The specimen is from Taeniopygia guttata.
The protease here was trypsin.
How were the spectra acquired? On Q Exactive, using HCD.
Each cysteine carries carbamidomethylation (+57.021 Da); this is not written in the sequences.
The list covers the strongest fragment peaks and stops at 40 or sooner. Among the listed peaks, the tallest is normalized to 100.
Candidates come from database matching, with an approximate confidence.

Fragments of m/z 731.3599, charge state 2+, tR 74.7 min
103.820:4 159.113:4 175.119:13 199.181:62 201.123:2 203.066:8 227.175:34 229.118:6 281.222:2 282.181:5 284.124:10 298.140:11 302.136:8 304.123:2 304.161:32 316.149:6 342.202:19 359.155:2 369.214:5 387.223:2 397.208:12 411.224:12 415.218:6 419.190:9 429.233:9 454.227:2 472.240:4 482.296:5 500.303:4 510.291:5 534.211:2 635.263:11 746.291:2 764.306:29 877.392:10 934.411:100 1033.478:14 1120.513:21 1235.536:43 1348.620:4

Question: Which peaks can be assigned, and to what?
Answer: y1 at 175.119, a2 at 199.181, int(LD-CO) at 201.123, int(DS) at 203.066, b2 at 227.175, int(LD) at 229.118, int(DSV-H2O) at 284.124, int(LDS-H2O) at 298.140, int(DSV) at 302.136, y2 at 304.161, int(LDS) at 316.149, b3 at 342.202, int(DSVG) at 359.155, b4-H2O at 411.224, int(LDSV) at 415.218, y3 at 419.190, b4 at 429.233, b5-H2O at 510.291, y4 at 534.211, y5 at 635.263, y6-H2O at 746.291, y6 at 764.306, y7 at 877.392, y8 at 934.411, y9 at 1033.478, y10 at 1120.513, y11 at 1235.536, y12 at 1348.620

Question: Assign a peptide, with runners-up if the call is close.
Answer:
  ILDSVGIETDDER [near certain]

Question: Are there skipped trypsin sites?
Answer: No, none.

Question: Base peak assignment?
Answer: Ion y8 is the peak at m/z 934.411: the last 8 residues (GIETDDER), charge 1+.

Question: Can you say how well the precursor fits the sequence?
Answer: The calculated m/z comes out at 731.3570, for an error of +4.0 ppm.